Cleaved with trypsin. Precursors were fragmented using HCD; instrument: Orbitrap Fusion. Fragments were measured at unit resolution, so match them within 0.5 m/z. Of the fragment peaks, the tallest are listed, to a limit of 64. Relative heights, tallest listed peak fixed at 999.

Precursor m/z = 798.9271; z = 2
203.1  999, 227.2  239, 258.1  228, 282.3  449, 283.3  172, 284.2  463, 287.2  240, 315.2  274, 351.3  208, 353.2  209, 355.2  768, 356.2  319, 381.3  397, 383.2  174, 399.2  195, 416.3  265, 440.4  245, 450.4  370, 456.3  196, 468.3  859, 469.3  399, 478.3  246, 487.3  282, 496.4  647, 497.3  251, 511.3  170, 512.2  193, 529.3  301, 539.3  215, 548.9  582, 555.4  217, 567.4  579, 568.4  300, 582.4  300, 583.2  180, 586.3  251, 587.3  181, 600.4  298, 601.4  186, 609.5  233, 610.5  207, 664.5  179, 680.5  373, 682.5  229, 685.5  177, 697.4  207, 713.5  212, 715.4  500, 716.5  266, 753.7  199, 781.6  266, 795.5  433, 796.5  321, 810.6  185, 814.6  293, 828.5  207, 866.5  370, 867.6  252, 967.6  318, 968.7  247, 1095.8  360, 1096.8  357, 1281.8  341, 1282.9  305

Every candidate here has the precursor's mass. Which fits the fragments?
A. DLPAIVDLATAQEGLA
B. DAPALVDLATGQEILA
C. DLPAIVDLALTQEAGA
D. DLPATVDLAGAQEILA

B (DAPALVDLATGQEILA).

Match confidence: high, 99%
Fragment annotation:
203.1	y2
468.3	b5
355.2	b4
567.4	b6
284.2	b3
795.5	b8
450.4	b5-18
866.5	b9
1281.8	b13
967.6	b10
1282.9	b13 M+1
867.6	b9 M+1
968.7	b10 M+1
440.4	a5
682.5	b7
555.4	y5-18
713.5	y7-18
664.5	b7-18